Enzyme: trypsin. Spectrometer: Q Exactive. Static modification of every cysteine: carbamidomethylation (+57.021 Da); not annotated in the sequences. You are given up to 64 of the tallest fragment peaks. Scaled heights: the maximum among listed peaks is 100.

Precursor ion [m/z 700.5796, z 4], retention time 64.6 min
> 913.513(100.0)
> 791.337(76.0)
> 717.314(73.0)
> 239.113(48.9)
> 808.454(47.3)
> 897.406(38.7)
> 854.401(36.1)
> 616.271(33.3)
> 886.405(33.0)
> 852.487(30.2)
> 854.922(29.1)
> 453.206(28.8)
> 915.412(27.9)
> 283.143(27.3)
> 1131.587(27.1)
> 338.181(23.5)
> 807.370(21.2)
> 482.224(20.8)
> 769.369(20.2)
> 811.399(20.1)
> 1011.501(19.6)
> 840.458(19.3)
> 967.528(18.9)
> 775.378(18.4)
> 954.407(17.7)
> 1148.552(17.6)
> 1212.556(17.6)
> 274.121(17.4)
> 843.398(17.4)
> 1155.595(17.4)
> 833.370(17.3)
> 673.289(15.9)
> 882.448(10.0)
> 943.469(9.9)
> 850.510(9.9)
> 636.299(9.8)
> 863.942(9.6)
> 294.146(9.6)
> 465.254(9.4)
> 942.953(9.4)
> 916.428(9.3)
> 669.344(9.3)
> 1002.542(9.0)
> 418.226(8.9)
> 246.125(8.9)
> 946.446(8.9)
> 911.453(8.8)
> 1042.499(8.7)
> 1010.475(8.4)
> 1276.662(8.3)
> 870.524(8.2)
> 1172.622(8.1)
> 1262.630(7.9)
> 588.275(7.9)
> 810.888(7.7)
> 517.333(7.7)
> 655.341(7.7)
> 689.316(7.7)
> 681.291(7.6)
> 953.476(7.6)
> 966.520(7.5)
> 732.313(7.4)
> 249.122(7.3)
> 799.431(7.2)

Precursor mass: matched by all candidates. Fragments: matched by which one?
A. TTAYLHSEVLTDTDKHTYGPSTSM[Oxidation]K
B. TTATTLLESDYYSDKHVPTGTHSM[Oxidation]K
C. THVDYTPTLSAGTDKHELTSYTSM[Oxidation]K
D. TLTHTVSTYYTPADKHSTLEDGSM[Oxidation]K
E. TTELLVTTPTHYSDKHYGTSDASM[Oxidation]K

Answer C: THVDYTPTLSAGTDKHELTSYTSM[Oxidation]K.

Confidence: strong, 90%
Peaks accounted for: 239.113 b2; 294.146 y2; 338.181 b3; 418.226 y4-CH4SO; 453.206 b4; 482.224 y4; 588.275 a5; 616.271 b5; 689.316 a6; 717.314 b6; 732.313 y6; 769.369 y7-CH4SO; 807.370 y14++; 833.370 y7; 854.401 y23+++; 882.448 y8-CH4SO; 886.405 y16++; 897.406 b8-H2O; 915.412 b8; 942.953 y17++; 946.446 y8; 1010.475 b9-H2O; 1148.552 y10-CH4SO; 1212.556 y10